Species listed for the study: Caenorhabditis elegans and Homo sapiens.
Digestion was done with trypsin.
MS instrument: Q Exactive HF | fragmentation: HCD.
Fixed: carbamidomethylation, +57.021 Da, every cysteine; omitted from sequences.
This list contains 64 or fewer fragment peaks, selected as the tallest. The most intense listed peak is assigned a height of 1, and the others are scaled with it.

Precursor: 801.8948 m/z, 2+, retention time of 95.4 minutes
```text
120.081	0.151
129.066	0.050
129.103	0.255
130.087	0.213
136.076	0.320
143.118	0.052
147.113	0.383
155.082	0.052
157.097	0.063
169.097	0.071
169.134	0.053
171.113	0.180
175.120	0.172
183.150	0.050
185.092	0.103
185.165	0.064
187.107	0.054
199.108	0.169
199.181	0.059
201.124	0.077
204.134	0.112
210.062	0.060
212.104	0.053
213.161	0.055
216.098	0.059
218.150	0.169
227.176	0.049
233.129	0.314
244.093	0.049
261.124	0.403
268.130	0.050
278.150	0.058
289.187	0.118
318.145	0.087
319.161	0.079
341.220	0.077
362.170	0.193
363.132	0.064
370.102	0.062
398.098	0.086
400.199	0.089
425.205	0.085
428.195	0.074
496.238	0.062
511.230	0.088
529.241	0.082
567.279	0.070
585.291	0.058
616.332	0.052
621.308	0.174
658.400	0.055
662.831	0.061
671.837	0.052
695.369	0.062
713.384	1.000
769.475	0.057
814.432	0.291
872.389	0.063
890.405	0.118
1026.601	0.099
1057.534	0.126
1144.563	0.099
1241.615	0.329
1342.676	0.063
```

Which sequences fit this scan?
1. YPTPSGWTPPTEAAK (confidence 99%)

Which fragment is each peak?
{"y1-H2O+": 129.103, "y1-NH3+": 130.087, "immonium Y": 136.076, "y1+": 147.113, "internal PS-CO": 157.097, "internal PT-CO": 171.113, "internal PS": 185.092, "internal PT": 199.108, "y2-NH3+": 201.124, "y2+": 218.150, "a2+": 233.129, "b2+": 261.124, "y3+": 289.187, "b3+": 362.170, "internal PPTE": 425.205, "internal PSGW": 428.195, "internal PPTEA": 496.238, "internal PSGWT": 529.241, "internal PPTEAA": 567.279, "y6+": 616.332, "y12++": 621.308, "y13-H2O++": 662.831, "y13++": 671.837, "y7-H2O+": 695.369, "y7+": 713.384, "y8+": 814.432, "b8-H2O+": 872.389, "b8+": 890.405, "y10+": 1057.534, "y11+": 1144.563, "y12+": 1241.615, "y13+": 1342.676}

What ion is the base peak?
For m/z 713.384, the assignment is y7+: the last 7 residues (PPTEAAK), charge 1+.

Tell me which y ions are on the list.
y1, y2, y3, y6, y7, y8, y10, y11, y12 and y13.

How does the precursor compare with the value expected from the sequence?
The calculated m/z equals 801.8936; accordingly, the error equals +1.5 ppm.

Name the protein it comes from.
Large ribosomal subunit protein mL49 (mrpl-49, Q21939, Caenorhabditis elegans), residues 77 to 91.